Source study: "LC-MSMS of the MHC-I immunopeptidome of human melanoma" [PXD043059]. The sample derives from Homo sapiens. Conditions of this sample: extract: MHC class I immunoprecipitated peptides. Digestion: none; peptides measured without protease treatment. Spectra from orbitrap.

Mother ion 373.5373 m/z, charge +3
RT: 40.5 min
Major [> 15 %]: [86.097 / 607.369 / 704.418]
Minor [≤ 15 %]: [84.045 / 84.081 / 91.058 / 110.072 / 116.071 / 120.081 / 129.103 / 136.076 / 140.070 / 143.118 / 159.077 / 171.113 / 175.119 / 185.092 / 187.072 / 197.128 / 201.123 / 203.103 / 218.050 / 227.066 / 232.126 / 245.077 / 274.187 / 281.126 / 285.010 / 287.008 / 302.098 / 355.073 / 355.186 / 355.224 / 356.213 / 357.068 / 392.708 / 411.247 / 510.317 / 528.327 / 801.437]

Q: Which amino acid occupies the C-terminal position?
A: R, that is, arginine.

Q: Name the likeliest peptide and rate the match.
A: LGEDPPVHVR (99%)

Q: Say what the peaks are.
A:
175.119: y1
274.187: y2
411.247: y3
510.317: y4
607.369: y5
704.418: y6
171.113: b2
801.437: y7-H2O
143.118: a2
159.077: internal GE-CO
187.072: internal GE
197.128: internal PV
227.066: internal ED-H2O
245.077: internal ED
302.098: internal GED
84.045: imm(E-H2O)
86.097: imm(L/I)
110.072: imm(H)

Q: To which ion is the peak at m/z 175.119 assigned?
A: m/z 175.119 is y1: the last residue (R), charge 1+.

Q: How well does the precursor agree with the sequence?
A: Error in ppm: +1.8 (calculated m/z 373.5366).